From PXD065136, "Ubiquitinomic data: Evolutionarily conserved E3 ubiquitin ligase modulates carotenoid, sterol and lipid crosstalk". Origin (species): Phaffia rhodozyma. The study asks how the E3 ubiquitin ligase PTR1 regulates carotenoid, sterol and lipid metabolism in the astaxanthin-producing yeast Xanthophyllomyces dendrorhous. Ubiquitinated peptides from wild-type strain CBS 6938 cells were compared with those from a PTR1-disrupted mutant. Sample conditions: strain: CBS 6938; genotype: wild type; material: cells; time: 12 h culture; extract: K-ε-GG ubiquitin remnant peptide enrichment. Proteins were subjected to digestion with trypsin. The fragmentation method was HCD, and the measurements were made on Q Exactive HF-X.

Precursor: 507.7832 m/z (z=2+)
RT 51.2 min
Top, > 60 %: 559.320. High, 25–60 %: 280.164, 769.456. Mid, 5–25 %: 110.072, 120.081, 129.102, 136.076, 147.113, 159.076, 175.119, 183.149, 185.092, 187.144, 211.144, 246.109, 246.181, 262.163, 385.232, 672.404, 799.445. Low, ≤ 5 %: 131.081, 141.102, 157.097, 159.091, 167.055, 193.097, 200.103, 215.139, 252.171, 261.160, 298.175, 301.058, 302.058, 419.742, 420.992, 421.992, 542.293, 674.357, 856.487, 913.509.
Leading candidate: TGSPLPSLSR, 99%
Formula: C43H75N13O15
Calculated monoisotopic mass: 1013.5506 Da
Protein: Thioredoxin binding protein TBP-2/VDUP1 (A0A0F7SEU7)
Measured neutral mass: 1013.552 Da
Stretches of unproven order: P6-S9
Interpreted peaks: a2 131.081 | internal-SP-CO 157.097 | b2 159.076 | y1 175.119 | internal-PL-CO 183.149 | internal-SP 185.092 | internal-PL 211.144 | b3 246.109 | y5++ 280.164 | internal-SPL 298.175 | y7++ 385.232 | y8-H2O++ 419.742 | y5-NH3 542.293 | y5 559.320 | y6 672.404 | y7 769.456 | y8 856.487 | y9 913.509